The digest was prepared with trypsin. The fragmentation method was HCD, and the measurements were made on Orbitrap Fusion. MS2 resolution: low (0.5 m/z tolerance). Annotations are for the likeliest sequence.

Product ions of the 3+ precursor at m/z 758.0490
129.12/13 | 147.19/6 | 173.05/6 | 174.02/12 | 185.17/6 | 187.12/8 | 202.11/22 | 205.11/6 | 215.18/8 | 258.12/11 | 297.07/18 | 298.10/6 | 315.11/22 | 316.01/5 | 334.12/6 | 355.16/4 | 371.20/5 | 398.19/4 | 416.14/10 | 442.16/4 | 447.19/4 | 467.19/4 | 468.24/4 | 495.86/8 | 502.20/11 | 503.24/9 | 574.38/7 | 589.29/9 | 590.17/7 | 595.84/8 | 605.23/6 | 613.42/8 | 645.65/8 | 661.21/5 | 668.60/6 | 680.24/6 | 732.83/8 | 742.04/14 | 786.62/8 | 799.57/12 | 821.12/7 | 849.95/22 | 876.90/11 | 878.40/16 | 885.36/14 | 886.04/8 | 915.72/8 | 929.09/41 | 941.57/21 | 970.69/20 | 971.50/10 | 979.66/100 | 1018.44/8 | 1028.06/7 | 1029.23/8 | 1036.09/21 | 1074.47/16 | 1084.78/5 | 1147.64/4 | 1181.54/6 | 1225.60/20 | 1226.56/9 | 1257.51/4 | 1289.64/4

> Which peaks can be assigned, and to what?
147.19 y1 +K, 878.40 y7, 1225.60 y10 +PHI, 613.42 y10++, 742.04 y12++ +EQ, 799.57 y13++ +D, 849.95 y14++ +T, 885.36 y15++ +A, 929.09 y16++ +S, 979.66 y17++ +T, 1036.09 y18++ +I, 202.11 b2 +NS, 315.11 b3 +I, 416.14 b4 +T, 574.38 b6 +SA, 258.12 y2-NH3, 371.20 y3-NH3, 732.83 y12-H2O++, 297.07 b3-H2O, 398.19 b4-H2O, 174.02 a2, 876.90 y15-NH3++ or y15-H2O++, 1226.56 y10 iso1

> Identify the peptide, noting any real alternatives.
NSITSATDEQPHIGNYRLQK (99%)

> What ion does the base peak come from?
The ion y17++ gives the peak at m/z 979.66; it corresponds to the last 17 residues (TSATDEQPHIGNYRLQK), charge 2+.